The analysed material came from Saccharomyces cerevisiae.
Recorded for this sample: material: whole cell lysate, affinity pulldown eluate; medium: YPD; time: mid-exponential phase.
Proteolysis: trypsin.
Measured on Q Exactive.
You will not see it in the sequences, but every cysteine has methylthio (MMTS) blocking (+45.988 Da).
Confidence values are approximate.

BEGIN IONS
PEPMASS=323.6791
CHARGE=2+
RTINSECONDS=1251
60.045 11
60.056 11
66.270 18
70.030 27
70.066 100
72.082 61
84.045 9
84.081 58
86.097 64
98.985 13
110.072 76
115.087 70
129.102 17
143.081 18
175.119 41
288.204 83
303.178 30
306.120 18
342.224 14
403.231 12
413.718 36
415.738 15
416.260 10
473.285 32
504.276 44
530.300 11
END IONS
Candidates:
#1 AANSVGK (tentative, 60%)
Fragment assignments:
504.276 → y5
143.081 → b2
129.102 → y1-H2O
115.087 → a2
60.045 → S immonium
72.082 → V immonium
84.081 → K-NH3 immonium